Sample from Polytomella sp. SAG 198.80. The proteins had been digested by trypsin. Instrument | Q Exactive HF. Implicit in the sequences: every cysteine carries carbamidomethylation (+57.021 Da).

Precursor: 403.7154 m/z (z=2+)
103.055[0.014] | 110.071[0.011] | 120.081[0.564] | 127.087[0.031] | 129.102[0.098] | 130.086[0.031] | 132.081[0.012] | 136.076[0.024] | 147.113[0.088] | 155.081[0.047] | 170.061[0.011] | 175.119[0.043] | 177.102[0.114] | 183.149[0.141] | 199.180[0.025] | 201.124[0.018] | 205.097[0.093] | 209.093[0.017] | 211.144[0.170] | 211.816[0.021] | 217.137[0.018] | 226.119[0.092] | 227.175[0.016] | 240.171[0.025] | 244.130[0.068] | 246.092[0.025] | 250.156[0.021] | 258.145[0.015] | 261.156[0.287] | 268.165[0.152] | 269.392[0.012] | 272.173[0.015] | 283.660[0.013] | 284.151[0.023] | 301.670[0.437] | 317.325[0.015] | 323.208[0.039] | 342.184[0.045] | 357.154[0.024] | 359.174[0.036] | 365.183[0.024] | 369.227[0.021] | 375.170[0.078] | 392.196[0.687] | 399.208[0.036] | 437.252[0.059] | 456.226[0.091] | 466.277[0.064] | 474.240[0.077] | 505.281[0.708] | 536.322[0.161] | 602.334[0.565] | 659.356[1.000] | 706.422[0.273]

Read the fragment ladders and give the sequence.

Precursor m/z = 403.7154, charge = 2+, neutral mass = 805.416 Da.

The y ions, taken from the C-terminus, build up from water plus a proton (19.018):
y1 147.113: +128.095 = K
y2 261.156: +114.043 = N
y3 392.196: +131.040 = M
y4 505.281: +113.085 = L/I
y5 602.334: +97.053 = P
y6 659.356: +57.022 = G
MH+ exceeds the last y ion by 147.07, corresponding to F

So the match is FGPLMNK, and its mass works out to 805.416 Da. These steps cannot tell L from I.

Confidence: 0.99
Assignments: imm F (120.081) | GP-CO internal (127.087) | y1-H2O (129.102) | y1-NH3 (130.086) | y1 (147.113) | GP internal (155.081) | a2 (177.102) | PL-CO internal (183.149) | b2 (205.097) | PL internal (211.144) | y2-NH3 (244.130) | MN internal (246.092) | y2 (261.156) | GPL internal (268.165) | y5²⁺ (301.670) | PLM internal (342.184) | LMN internal (359.174) | y3-NH3 (375.170) | y3 (392.196) | GPLM internal (399.208) | PLMN internal (456.226) | y4 (505.281) | y5 (602.334) | y6 (659.356)